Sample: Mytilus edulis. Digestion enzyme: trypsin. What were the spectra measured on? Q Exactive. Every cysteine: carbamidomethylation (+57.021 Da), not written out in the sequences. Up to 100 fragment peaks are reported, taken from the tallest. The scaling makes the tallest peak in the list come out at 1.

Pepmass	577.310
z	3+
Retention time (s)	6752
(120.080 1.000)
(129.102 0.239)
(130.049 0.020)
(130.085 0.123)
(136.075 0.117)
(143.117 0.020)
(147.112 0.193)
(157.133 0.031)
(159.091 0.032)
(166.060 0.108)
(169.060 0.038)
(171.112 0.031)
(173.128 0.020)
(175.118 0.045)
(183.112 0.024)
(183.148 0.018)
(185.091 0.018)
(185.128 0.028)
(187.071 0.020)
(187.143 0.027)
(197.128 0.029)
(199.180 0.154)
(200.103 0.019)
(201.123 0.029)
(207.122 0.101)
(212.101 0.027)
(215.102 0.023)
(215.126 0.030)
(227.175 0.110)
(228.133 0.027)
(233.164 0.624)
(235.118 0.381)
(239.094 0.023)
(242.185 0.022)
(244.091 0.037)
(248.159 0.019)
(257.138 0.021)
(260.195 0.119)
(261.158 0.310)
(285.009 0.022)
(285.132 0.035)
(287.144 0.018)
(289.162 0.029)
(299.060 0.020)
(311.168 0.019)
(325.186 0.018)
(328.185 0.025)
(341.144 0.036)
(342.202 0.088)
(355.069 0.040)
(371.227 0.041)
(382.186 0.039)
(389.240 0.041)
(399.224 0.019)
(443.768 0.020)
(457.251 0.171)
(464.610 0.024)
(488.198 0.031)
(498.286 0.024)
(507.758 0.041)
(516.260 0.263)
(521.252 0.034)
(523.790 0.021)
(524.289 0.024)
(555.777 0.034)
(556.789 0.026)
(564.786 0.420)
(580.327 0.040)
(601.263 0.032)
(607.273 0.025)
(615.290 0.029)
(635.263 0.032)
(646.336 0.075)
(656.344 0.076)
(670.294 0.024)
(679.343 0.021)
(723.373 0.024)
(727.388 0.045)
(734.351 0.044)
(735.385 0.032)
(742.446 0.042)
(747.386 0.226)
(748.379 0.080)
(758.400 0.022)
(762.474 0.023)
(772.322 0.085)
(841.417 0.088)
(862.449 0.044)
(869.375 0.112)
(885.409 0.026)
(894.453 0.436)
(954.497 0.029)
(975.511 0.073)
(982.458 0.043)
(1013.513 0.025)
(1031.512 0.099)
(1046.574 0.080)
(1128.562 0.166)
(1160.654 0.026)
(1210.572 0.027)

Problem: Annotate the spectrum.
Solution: 120.08: immonium F, 233.16: a2+, 894.45: y8+, 564.79: y10++, 235.12: int. PH, 261.16: b2+, 516.26: y9++, 129.10: y1-H2O+, 747.39: y7+, 147.11: y1+, 1128.56: y10+, 199.18: int. LI-CO, 130.09: y1-NH3+, 260.20: y2+, 227.18: int. LI, 207.12: int. PH-CO, 1031.51: y9+, 342.20: int. ILD, 646.34: y6+, 389.24: y3+, 371.23: y3-H2O+, 382.19: int. PHF, 285.13: int. HF, 555.78: y10-H2O++, 735.39: y13++, 242.19: y2-H2O+, 257.14: int. HF-CO

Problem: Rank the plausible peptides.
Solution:
1. FLILDPHFTGAEELK (prob. 99%)

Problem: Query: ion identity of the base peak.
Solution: The peak at m/z 120.080 is the ion immonium F, which here means the immonium ion of phenylalanine.

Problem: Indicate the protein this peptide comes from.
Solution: Ufm1-specific protease 2 (MEDL_55837, A0A8S3UD21), residues 534 to 548.

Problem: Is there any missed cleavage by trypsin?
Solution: Count: 0.